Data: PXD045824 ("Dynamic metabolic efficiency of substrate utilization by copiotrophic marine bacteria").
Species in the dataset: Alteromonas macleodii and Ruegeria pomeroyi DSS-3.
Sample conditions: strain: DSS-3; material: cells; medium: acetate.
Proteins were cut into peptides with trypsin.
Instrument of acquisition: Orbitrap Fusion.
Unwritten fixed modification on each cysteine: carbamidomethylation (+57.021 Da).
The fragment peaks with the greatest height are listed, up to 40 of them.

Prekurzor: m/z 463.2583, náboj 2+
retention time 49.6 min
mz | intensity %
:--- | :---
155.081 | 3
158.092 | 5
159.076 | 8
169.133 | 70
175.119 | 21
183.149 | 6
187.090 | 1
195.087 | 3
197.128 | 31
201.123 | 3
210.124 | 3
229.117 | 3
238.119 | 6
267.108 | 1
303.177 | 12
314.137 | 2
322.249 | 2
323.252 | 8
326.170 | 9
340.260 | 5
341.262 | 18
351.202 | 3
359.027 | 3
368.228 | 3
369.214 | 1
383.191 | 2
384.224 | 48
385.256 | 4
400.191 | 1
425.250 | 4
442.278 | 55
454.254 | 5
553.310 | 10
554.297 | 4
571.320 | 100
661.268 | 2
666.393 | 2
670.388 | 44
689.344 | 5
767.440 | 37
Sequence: GTPVEGPIR (confident, 99%)
Modifications: none | Molecular formula: C40H68N12O13 | Calculated monoisotopic mass: 924.5029 Da | Cleavages seen: 6 of 8 | Measured neutral mass: 924.502 Da
Peaks accounted for:
155.081 → int GP
158.092 → y1-NH3
159.076 → b2
169.133 → int PV-CO
175.119 → y1
197.128 → int PV
201.123 → int VE-CO
229.117 → int VE
238.119 → b3-H2O
326.170 → int PVE
368.228 → y3-NH3
383.191 → int PVEG
384.224 → y7++
385.256 → y3
425.250 → y4-NH3
442.278 → y4
454.254 → parent-H2O++
553.310 → y5-H2O
554.297 → y5-NH3
571.320 → y5
670.388 → y6
767.440 → y7